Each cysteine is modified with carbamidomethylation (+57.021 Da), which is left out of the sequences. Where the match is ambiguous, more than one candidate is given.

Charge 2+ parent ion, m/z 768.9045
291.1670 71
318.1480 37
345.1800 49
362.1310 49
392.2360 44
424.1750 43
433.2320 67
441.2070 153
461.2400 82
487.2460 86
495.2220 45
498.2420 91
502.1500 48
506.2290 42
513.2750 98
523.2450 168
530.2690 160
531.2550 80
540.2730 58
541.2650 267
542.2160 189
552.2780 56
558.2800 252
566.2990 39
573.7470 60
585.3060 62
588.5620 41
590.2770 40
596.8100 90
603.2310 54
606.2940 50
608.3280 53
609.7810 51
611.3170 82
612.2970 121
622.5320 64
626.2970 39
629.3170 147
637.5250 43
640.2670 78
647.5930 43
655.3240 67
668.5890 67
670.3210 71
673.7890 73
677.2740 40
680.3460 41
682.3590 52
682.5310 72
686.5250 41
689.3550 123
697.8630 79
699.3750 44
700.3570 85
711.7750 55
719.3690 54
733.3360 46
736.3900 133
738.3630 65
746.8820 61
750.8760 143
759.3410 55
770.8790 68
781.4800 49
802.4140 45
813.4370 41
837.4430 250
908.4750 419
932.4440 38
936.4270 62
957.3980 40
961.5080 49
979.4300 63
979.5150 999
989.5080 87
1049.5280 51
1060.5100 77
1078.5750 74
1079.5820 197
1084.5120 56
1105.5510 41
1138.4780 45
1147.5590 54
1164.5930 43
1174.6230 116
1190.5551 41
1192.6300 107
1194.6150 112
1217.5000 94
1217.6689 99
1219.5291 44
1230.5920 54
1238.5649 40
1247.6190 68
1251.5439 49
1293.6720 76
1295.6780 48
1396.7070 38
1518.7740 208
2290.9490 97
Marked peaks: 291.1670 [y3 +SGK], 608.3280 [y6 +FAV], 736.3900 [y7 +Q], 837.4430 [y8 +T], 908.4750 [y9 +A], 979.5150 [y10 +A], 1078.5750 [y11 +V], 1192.6300 [y12 +N], 596.8100 [y12 2+], 1293.6720 [y13 +T], 697.8630 [y14 2+ +T], 345.1800 [b4], 558.2800 [b6 +NV], 629.3170 [b7 +A], 700.3570 [b8 +A], 1147.5590 [b12], 719.3690 [y7-NH3], 961.5080 [y10-H2O], 1174.6230 [y12-H2O], 689.3550 [y14-NH3 2+], 441.2070 [b5-H2O], 540.2730 [b6-H2O], 541.2650 [b6-NH3], 611.3170 [b7-H2O], 612.2970 [b7-NH3], 682.3590 [b8-H2O]
Top hit: AATTNVAATQFAVSGK 0.99
Monoisotopic mass: 1535.7944 Da; Mass error: +0.0 ppm; Backbone bonds with an ion: 11 of 15; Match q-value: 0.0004; Residues the ladder does not order: F11-A12, S14-K16

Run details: Protease for the digest: trypsin. For these measurements the instrument was timsTOF Pro.